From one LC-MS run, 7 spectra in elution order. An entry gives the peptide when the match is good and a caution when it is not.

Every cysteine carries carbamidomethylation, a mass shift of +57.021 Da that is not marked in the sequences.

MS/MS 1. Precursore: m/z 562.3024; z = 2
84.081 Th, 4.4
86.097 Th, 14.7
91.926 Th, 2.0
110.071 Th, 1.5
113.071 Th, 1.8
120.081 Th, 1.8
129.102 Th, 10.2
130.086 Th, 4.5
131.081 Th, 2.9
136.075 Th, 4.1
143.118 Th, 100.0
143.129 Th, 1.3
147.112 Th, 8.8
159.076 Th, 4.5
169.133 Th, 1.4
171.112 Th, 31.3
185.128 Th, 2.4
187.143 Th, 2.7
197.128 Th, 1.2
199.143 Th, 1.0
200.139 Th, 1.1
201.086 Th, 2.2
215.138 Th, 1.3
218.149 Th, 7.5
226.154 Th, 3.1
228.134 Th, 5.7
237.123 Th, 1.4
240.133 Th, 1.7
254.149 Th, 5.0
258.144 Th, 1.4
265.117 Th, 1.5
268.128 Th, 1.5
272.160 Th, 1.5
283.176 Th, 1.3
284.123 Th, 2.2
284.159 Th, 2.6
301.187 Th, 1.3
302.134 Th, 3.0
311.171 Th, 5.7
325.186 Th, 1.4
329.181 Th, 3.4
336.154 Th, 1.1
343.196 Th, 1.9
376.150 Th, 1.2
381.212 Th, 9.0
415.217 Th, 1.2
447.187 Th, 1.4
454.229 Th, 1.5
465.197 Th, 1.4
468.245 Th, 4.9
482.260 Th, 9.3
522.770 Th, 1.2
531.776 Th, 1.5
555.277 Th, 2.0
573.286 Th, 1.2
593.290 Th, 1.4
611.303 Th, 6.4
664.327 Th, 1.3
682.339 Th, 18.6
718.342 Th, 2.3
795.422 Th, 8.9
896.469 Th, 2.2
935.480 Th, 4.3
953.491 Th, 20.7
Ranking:
#1 AVGTIAETYAK [99%]
Elemental formula: C50H82N12O17; Precursor mass error: -1.6 ppm; Protein match: CobW/HypB/UreG nucleotide-binding domain-containing protein (COPRO5265_1089, B5Y9F3); Organism: Coprothermobacter proteolyticus; Observed mass: 1122.590 Da; Order not fixed by the main ion series: A1-V2
Assignments: 147.112 is y1, 218.149 is y2, 381.212 is y3, 482.260 is y4, 611.303 is y5, 682.339 is y6, 795.422 is y7, 896.469 is y8, 953.491 is y9, 171.112 is b2, 228.134 is b3, 329.181 is b4, 129.102 is y1-H2O, 130.086 is y1-NH3, 593.290 is y5-H2O, 664.327 is y6-H2O, 935.480 is y9-H2O, 468.245 is y9-H2O 2+, 311.171 is b4-H2O, 143.118 is a2, 200.139 is a3, 301.187 is a4, 131.081 is int(GT-CO), 159.076 is int(GT), 185.128 is int(IA), 187.143 is int(TI-CO), 197.128 is int(TI-H2O), 201.086 is int(AE), 215.138 is int(TI), 237.123 is int(TY-CO), 240.133 is int(VGT-H2O), 254.149 is int(GTI-H2O), 258.144 is int(VGT), 265.117 is int(TY), 272.160 is int(GTI), 284.123 is int(AET-H2O), 302.134 is int(AET), 336.154 is int(TYA), 343.196 is int(GTIA), 415.217 is int(TIAE), 465.197 is int(AETY), 84.081 is imm. K-NH3, 86.097 is imm. L/I, 136.075 is imm. Y

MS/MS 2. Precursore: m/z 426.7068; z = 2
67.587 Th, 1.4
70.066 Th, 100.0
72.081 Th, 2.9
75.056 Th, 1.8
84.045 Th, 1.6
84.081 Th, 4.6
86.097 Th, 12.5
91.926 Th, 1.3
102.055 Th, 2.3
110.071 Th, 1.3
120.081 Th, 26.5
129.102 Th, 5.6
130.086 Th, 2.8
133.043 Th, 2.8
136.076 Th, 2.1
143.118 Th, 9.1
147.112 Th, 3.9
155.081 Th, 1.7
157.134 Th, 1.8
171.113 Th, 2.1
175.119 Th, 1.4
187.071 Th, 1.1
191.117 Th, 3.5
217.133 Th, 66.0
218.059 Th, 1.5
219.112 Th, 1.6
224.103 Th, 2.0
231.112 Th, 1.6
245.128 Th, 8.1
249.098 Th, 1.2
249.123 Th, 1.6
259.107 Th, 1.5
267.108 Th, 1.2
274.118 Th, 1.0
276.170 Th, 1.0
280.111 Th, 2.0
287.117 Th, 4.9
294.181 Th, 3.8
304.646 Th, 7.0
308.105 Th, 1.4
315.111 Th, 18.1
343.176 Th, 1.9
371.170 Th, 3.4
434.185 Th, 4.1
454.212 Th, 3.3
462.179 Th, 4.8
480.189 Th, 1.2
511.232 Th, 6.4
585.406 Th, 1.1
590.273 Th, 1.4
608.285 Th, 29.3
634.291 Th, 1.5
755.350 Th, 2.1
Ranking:
#1 PGCFMLK [35%]
Observed mass: 851.399 Da
Assignments: 147.112 is y1, 755.350 is y6, 155.081 is b2, 315.111 is b3, 462.179 is b4, 129.102 is y1-H2O, 130.086 is y1-NH3, 287.117 is a3, 434.185 is a4, 218.059 is int(GC), 280.111 is int(CF-CO), 308.105 is int(CF), 70.066 is imm. P, 84.081 is imm. K-NH3, 86.097 is imm. L/I, 120.081 is imm. F, 133.043 is imm. C(cam)

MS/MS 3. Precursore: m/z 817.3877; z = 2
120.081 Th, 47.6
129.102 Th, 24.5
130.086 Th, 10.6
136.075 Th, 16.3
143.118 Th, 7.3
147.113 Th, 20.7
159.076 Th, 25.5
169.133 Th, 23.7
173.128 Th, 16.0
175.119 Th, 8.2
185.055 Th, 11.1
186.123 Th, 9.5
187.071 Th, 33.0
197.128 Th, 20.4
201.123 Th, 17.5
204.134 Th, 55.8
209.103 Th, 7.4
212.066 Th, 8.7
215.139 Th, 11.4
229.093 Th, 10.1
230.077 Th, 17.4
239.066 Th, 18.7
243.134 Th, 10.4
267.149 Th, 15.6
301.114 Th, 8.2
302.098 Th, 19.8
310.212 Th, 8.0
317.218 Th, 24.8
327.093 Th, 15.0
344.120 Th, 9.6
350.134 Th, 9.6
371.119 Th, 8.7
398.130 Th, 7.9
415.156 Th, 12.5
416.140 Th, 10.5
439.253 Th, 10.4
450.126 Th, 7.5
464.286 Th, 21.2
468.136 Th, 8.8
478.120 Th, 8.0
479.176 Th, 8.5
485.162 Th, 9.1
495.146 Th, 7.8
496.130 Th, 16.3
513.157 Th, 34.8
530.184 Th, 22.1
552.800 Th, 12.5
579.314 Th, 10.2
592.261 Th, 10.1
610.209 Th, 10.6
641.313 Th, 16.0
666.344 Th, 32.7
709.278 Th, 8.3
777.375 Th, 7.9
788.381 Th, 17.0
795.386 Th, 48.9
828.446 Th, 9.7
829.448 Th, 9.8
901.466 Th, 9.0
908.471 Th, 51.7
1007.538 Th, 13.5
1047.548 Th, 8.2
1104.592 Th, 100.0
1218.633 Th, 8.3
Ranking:
#1 DAN[Deamidated]NNPVIESDFIGK [75%]
#2 DANN[Deamidated]NPVIESDFIGK [20%]
Protein match: Lipoprotein (Cthe_1098, A3DEF1); Organism: Acetivibrio thermocellus; Observed mass: 1632.761 Da
Assignments under the best match: 147.113 is y1, 204.134 is y2, 317.218 is y3, 464.286 is y4, 579.314 is y5, 666.344 is y6, 795.386 is y7, 908.471 is y8, 1007.538 is y9, 1104.592 is y10, 552.800 is y10 2+, 1218.633 is y11, 187.071 is b2, 302.098 is b3, 416.140 is b4, 530.184 is b5, 129.102 is y1-H2O, 130.086 is y1-NH3, 186.123 is y2-H2O, 777.375 is y7-H2O, 398.130 is b4-H2O, 513.157 is b5-NH3, 610.209 is b6-NH3, 709.278 is b7-NH3, 159.076 is a2, 169.133 is int(PV-CO), 197.128 is int(PV), 215.139 is int(IE-CO), 229.093 is int(NN), 230.077 is int(N[Deamidated]N), 243.134 is int(IE), 301.114 is int(AN[Deamidated]N), 310.212 is int(PVI), 344.120 is int(N[Deamidated]NN), 350.134 is int(SDF), 415.156 is int(AN[Deamidated]NN), 439.253 is int(PVIE), 479.176 is int(ESDF), 641.313 is int(PVIESD), 120.081 is imm. F

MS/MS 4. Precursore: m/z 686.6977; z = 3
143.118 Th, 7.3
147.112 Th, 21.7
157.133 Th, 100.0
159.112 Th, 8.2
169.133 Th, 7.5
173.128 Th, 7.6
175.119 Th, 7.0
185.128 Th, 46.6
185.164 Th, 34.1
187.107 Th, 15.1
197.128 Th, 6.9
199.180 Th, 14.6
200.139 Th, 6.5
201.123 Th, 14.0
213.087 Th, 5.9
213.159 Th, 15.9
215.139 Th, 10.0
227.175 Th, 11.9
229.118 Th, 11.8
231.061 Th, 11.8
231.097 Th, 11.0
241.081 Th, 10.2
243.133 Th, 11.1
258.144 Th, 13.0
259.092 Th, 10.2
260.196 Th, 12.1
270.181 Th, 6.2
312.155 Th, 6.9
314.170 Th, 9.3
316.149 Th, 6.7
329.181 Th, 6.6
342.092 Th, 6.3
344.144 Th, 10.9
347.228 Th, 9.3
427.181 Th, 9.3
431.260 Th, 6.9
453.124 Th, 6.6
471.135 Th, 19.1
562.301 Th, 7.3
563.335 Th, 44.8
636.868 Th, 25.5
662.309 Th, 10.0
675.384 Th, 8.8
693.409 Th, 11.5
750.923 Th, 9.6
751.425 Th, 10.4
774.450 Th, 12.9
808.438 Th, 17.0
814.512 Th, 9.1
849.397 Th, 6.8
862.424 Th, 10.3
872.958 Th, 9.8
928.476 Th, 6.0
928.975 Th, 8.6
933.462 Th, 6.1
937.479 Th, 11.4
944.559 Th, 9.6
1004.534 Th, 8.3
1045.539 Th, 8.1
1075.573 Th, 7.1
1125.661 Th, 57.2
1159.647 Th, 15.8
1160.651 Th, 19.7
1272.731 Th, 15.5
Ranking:
#1 AIEEN[Deamidated]DIFPVDRPTISIK [98%]
Elemental formula: C92H148N22O31; Precursor mass error: +1.5 ppm; Protein match: Trigger factor (tig, A3DJ09); Organism: Acetivibrio thermocellus; Observed mass: 2057.071 Da; Order not fixed by the main ion series: A1-I2, P9-D11, R12-I15
Assignments: 147.112 is y1, 260.196 is y2, 347.228 is y3, 814.512 is y7, 1125.661 is y10, 563.335 is y10 2+, 1272.731 is y11, 636.868 is y11 2+, 693.409 is y12 2+, 750.923 is y13 2+, 808.438 is y14 2+, 872.958 is y15 2+, 937.479 is y16 2+, 185.128 is b2, 314.170 is b3, 928.476 is y16-H2O 2+, 157.133 is a2, 169.133 is int(PV-CO), 173.128 is int(IS-CO), 197.128 is int(PV), 201.123 is int(IS), 215.139 is int(TI), 229.118 is int(DI), 231.061 is int(N[Deamidated]D), 231.097 is int(EE-CO), 241.081 is int(EE-H2O), 243.133 is int(IE), 259.092 is int(EE), 312.155 is int(PVD), 344.144 is int(N[Deamidated]DI), 751.425 is y13 2+ M+1, 928.975 is y16-H2O 2+ M+1

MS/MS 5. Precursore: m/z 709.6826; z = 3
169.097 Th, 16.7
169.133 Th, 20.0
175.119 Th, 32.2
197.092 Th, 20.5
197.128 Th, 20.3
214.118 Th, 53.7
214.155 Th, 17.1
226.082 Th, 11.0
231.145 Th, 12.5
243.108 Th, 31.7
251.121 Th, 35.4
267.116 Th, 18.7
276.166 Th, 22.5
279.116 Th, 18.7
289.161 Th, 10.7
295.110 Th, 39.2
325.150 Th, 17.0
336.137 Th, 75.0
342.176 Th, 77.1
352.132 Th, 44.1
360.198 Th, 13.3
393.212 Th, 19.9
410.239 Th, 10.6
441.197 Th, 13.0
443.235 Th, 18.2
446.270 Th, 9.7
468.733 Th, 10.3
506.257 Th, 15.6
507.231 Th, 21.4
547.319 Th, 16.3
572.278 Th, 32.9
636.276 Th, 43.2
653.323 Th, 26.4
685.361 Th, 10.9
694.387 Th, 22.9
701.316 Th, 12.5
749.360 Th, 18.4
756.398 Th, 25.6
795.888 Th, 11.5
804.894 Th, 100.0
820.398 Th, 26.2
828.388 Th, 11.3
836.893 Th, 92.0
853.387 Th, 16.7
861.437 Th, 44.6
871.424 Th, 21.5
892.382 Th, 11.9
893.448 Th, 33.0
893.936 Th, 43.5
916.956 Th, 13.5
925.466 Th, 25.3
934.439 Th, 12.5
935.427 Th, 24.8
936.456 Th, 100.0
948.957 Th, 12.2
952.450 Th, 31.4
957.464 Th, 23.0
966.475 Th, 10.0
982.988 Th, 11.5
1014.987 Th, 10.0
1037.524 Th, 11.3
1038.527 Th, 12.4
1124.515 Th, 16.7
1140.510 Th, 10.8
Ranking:
#1 VNQIGTLTETLDAIEM[Oxidation]ANR with a sodium ion in place of a proton (+21.982 Da); the site is not settled [90%]
Protein match: Enolase (eno, A3DBQ5); Organism: Acetivibrio thermocellus; Observed mass: 2126.026 Da
Assignments: 175.119 is y1, 289.161 is y2, 360.198 is y3, 507.231 is y4, 636.276 is y5, 749.360 is y6, 820.398 is y7, 935.427 is y8, 701.316 is y12 2+, 836.893 is y15 2+, 957.464 is y17 2+, 214.118 is b2, 342.176 is b3, 443.235 is y4-CH4SO, 572.278 is y5-CH4SO, 685.361 is y6-CH4SO, 756.398 is y7-CH4SO, 871.424 is y8-CH4SO, 804.894 is y15-CH4SO 2+, 828.388 is y15-NH3 2+, 925.466 is y17-CH4SO 2+, 948.957 is y17-NH3 2+, 197.092 is b2-NH3, 325.150 is b3-NH3

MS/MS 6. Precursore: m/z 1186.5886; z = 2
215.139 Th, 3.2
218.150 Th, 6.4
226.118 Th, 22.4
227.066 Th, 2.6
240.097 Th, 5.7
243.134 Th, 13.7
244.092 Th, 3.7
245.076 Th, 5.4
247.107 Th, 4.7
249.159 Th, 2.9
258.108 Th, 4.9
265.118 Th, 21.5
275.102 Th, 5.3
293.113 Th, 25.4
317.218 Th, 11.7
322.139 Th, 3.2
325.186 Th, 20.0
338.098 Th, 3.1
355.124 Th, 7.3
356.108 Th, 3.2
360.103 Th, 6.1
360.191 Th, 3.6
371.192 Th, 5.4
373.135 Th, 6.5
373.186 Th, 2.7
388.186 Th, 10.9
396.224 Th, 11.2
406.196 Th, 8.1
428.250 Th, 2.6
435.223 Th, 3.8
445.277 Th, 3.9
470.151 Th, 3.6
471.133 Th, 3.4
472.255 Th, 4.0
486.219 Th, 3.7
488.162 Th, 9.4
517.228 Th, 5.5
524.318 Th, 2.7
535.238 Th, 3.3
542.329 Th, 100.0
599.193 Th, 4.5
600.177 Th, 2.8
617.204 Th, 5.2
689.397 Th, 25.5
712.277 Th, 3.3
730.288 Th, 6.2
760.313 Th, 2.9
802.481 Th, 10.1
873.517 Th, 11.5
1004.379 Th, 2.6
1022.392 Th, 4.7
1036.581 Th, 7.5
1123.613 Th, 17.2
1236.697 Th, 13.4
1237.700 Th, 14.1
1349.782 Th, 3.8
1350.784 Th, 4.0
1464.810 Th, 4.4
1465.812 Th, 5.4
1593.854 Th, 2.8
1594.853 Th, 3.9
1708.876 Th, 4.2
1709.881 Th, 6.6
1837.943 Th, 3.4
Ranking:
#1 EYLEQDEDVLTYALFPQVAK as its M+1 isotope [98%]
Elemental formula: C109H163N23O36; Protein match: Pyruvate carboxylase subunit B (pycB, L7VMY5); Organism: Thermoclostridium stercorarium; Observed mass: 2371.163 Da (M+1 peak); Order not fixed by the main ion series: E1-Y2, V9-T11, A19-K20
Assignments: 218.150 is y2, 317.218 is y3, 445.277 is y4, 542.329 is y5, 689.397 is y6, 802.481 is y7, 873.517 is y8, 1036.581 is y9, 1349.782 is y12, 1464.810 is y13, 1593.854 is y14, 1708.876 is y15, 293.113 is b2, 406.196 is b3, 535.238 is b4, 1022.392 is b8, 428.250 is y4-NH3, 275.102 is b2-H2O, 388.186 is b3-H2O, 517.228 is b4-H2O, 760.313 is b6-H2O, 1004.379 is b8-H2O, 265.118 is a2, 215.139 is int(LT), 226.118 is int(PQ), 227.066 is int(DE-H2O), 240.097 is int(EQ-H2O), 243.134 is int(LE), 244.092 is int(QD), 245.076 is int(DE), 258.108 is int(EQ), 325.186 is int(PQV), 355.124 is int(EQD-H2O), 360.103 is int(DED), 371.192 is int(LEQ), 373.135 is int(EQD), 373.186 is int(FPQ), 396.224 is int(PQVA), 472.255 is int(FPQV), 486.219 is int(LEQD), 488.162 is int(QDED), 1350.784 is y12 M+1, 1465.812 is y13 M+1, 1594.853 is y14 M+1, 1709.881 is y15 M+1

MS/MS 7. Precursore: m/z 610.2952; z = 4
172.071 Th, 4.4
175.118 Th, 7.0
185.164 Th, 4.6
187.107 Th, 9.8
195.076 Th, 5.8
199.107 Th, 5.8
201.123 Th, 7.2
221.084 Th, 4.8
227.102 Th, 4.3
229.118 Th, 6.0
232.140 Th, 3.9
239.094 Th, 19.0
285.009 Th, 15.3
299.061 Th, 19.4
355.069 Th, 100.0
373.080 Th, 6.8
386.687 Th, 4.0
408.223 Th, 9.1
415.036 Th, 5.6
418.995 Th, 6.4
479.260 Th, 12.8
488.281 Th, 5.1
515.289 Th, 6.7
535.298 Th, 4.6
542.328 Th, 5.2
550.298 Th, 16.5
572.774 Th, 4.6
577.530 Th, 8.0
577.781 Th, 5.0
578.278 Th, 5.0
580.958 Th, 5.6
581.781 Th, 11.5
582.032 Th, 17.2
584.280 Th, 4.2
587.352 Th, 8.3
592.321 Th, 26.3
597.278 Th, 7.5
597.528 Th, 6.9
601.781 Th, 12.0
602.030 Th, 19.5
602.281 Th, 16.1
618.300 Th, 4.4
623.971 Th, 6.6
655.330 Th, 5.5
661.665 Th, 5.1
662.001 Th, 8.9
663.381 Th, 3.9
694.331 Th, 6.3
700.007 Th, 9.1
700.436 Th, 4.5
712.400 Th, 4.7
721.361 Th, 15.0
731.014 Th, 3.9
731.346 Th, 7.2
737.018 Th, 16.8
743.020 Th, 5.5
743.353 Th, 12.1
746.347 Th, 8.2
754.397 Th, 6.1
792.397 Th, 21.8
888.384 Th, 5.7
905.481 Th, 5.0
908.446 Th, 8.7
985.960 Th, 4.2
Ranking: no reliable match
Observed mass: 2437.152 Da

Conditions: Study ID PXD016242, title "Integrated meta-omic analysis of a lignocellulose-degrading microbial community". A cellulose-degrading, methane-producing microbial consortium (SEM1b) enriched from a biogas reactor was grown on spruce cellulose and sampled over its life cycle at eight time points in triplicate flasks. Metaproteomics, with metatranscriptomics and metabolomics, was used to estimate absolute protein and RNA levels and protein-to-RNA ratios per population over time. Sample details: organism: SEM1b microbial consortium (Ruminiclostridium thermocellum, Coprothermobacter proteolyticus, Methanothermobacter thermautotrophicus and others); material: cells from culture; medium: spruce cellulose medium; time: 18 h. The sample was digested using trypsin. Peptides were fragmented with HCD and the spectra were recorded on Q Exactive.